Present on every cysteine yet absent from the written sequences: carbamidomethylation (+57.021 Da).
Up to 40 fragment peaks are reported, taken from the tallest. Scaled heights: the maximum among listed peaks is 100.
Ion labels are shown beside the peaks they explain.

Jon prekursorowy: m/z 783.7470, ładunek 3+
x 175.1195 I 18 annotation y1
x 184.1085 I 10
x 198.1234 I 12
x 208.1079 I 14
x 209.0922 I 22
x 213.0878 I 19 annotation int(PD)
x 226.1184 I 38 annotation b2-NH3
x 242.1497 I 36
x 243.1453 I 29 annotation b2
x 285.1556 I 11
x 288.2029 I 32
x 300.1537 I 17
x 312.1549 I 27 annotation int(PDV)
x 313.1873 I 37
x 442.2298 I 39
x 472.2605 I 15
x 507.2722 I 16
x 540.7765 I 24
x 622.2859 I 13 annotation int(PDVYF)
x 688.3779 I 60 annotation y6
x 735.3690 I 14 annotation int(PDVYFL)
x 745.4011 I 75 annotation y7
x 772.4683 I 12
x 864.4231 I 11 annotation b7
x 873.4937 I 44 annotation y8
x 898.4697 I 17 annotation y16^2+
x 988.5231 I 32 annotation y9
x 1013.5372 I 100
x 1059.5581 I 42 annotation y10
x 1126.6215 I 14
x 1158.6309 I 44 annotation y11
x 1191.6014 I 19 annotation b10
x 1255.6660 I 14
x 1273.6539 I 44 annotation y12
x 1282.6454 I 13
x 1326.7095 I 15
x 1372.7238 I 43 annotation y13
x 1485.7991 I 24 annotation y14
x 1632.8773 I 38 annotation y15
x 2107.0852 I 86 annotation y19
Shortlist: {"KNPDVYFLVDVADKGPPYGVR": 0.99}
Share of listed intensity explained: 62%; Bond coverage: 13 of 20; Protein: Putative FMN-binding pyridoxamine 5'-phosphate oxidase (NVIE_007130, A0A060HP30); Protein's organism: Nitrososphaera viennensis; Residues the ladder does not order: K1-N2, P3-V5, P16-V20

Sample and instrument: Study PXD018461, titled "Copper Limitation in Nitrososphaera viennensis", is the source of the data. The material is from Nitrososphaera viennensis EN76. Conditions of this sample: strain: EN76; material: cells; treatment: copper limitation (TETA chelator); time: 13 days; extract: TRIzol protein extract. The digesting enzyme was trypsin. Measurements were performed with Q Exactive Plus as the instrument. Multiply charged fragments may be listed at their singly charged m/z, since the data were charge-deconvoluted.